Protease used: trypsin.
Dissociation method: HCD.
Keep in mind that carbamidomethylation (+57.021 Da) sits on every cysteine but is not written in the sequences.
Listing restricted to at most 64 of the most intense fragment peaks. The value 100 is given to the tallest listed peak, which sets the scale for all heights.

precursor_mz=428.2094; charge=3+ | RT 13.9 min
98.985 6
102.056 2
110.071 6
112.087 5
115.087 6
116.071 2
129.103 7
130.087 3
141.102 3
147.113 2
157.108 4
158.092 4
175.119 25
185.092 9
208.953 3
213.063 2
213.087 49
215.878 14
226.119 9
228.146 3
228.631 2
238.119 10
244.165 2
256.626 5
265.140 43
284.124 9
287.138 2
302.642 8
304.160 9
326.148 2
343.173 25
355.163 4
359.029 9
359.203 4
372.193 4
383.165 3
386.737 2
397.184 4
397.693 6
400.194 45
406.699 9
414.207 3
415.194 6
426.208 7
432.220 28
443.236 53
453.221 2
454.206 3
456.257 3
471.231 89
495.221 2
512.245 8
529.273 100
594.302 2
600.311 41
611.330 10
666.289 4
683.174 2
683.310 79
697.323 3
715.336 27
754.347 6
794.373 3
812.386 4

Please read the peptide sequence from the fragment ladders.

The 3+ precursor at m/z 428.2094 corresponds to a neutral mass of 1281.606 Da.

Take water plus a proton (19.018) as the start and read the y series from the C-terminus:
y1 175.119: +156.101 = R
y2 304.160: +129.041 = E
y3 432.220: +128.060 = Q
y4 529.273: +97.053 = P
y5 600.311: +71.038 = A
y6 715.336: +115.025 = D
y7 812.386: +97.050 = P
Final y -> MH+: 470.23 = residues not identified by this step

b series, read from the N-terminus, starting from a proton (1.007):
b2 228.146: +227.139 = a mass that would fit A + R, or L/I + N, or Q + V
b3 343.173: +115.027 = D
b4 400.194: +57.021 = G
b5 471.231: +71.037 = A
b7 683.310: +212.079 = a mass that would fit D + P
b8 754.347: +71.037 = A

From these steps alone: [gap 227.139]DGAPDAPQER.

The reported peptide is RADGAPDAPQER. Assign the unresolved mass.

227.139 = RA (calculated 227.138)
Its calculated mass is 1281.606 Da, and the precursor gives 1281.606.

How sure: 99%
Fragment ions:
* 102.056 = imm E
* 112.087 = imm R-NH3
* 157.108 = y1-H2O
* 158.092 = y1-NH3
* 175.119 = y1
* 185.092 = PD-CO internal
* 213.087 = PD internal
* 226.119 = PQ internal
* 228.146 = b2
* 256.626 = y4-NH3++
* 265.140 = y4++
* 284.124 = APD internal
* 287.138 = y2-NH3
* 304.160 = y2
* 326.148 = b3-NH3
* 343.173 = b3
* 355.163 = PQE internal
* 383.165 = b4-NH3
* 397.693 = y7-H2O++
* 400.194 = b4
* 406.699 = y7++
* 414.207 = y3-H2O
* 415.194 = y3-NH3
* 426.208 = b9++
* 432.220 = y3
* 443.236 = a5
* 453.221 = b5-H2O
* 454.206 = b5-NH3
* 471.231 = b5
* 512.245 = y4-NH3
* 529.273 = y4
* 600.311 = y5
* 666.289 = b7-NH3
* 683.310 = b7
* 697.323 = y6-H2O
* 715.336 = y6
* 754.347 = b8
* 794.373 = y7-H2O
* 812.386 = y7